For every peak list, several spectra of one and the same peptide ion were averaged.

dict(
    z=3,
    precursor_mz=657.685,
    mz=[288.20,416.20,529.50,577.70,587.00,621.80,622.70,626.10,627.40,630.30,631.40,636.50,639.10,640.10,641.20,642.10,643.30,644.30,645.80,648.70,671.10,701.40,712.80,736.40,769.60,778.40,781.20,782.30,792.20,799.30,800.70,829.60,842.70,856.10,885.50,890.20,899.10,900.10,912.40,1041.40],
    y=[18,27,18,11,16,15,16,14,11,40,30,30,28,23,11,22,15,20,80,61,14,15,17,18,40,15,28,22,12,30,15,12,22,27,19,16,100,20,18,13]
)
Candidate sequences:
1) EQLEEAVLETQATLQIR (confidence 0.99)
Modifications: none
Molecular formula: C84H143N23O31
Monoisotopic mass: 1970.0320 Da
Backbone bonds with an ion: 10 of 16
Protein match: IMP-specific 5'-nucleotidase 1 (isn1, O14349)
Residues the ladder does not order: E1-E4, E5-A6, T10-Q11, T13-L14
Fragment annotation:
288.20	y2
416.20	y3
587.00	y10^2+
630.30	y5
636.50	y11^2+
701.40	y6
712.80	b13-18^2+
736.40	y13^2+
769.60	b14-18^2+
778.40	b14^2+
799.30	b7
842.70	b15^2+
899.10	b16^2+
912.40	b8
1041.40	b9

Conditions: Organism(s): Schizosaccharomyces pombe. Ion dissociation was performed by CID. Fragment tolerance: 0.5 m/z.